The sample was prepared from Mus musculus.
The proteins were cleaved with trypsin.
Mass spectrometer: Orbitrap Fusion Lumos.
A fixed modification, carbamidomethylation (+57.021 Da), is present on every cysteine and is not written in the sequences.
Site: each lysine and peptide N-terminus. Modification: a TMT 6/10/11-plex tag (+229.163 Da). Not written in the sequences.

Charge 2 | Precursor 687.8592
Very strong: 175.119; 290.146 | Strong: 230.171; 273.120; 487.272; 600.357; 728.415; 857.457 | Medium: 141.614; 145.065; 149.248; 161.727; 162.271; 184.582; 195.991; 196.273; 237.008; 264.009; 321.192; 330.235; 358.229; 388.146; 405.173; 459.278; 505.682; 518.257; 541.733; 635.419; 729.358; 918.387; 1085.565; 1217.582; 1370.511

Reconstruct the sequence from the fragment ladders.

The precursor, m/z 687.8592 with charge state 2+, has neutral mass 1373.704 Da.

y series from the C-terminal end, starting value H2O + H+ (19.018):
y1 175.119: +156.101 = R
y2 290.146: +115.027 = D
y3 405.173: +115.027 = maybe D
y4 518.257: +113.084 = L/I
The last y ion falls 856.45 short of MH+, which corresponds to an unread stretch

b fragments, read from the N-terminus, starting with one proton (1.007):
b1 358.229: +357.222 = Q with the terminal +229.16
b2 487.272: +129.043 = E
b3 600.357: +113.085 = L/I
b4 728.415: +128.058 = Q
b5 857.457: +129.042 = E
b7 1085.565: +228.108 = a gap that may be D + L/I, or E + V, or M + P (this step gives no order)
Step from the final b ion to the whole peptide (MH+ - H2O): 271.14 = a gap that may be D + R (this step gives no order)

Combined: QELQEL(115.027 Da)DR. These steps give only the mass of each gap. L is written for L/I.

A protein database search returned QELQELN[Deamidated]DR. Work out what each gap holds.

- N[Deamidated]: calculated 115.027, observed 115.027
Its calculated mass is 1373.699 Da, and the precursor gives 1373.704.

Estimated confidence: 0.99
Fragment ions: 175.119 is y1+, 230.171 is whole tag, 273.120 is y2-NH3+, 290.146 is y2+, 330.235 is a1+, 358.229 is b1+, 388.146 is y3-NH3+, 405.173 is y3+, 459.278 is a2+, 487.272 is b2+, 518.257 is y4+, 600.357 is b3+, 728.415 is b4+, 857.457 is b5+, 1085.565 is b7+